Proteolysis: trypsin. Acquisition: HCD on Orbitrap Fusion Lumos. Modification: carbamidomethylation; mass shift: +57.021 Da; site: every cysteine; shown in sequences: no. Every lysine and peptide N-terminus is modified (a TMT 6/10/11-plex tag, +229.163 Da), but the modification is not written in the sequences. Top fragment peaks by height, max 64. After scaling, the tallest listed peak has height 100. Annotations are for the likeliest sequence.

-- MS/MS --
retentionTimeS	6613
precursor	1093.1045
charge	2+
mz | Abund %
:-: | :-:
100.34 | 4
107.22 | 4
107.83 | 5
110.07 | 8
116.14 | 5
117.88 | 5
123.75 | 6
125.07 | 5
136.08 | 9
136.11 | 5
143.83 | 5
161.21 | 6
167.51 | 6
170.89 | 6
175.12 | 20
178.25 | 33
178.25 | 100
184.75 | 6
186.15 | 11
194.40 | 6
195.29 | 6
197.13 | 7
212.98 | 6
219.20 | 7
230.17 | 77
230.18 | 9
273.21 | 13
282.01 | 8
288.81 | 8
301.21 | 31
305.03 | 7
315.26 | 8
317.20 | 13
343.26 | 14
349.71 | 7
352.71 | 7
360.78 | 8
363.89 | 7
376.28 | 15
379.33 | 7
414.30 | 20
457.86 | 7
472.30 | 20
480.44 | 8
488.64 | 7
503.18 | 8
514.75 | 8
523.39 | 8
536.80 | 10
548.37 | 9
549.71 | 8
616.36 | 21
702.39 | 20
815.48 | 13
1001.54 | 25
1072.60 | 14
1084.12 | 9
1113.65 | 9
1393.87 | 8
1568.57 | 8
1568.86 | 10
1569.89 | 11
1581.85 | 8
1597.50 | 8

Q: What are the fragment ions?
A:
| m/z | ion |
|---|---|
| 376.28 | y1 |
| 548.37 | y3 |
| 343.26 | b1 |
| 472.30 | b2 |
| 702.39 | b4 |
| 815.48 | b5 |
| 1001.54 | b7 |
| 315.26 | a1 |
| 136.08 | immonium Y |
| 230.17 | tag ion |

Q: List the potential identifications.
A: IETELADLCTVYTAK
Assignment confidence: 0.99

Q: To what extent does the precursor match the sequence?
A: The theoretical m/z is 1093.0950, which gives an error of +8.7 ppm.

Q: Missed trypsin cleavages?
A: Missed cleavages: none.

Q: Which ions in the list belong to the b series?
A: b1, b2, b4, b5 and b7.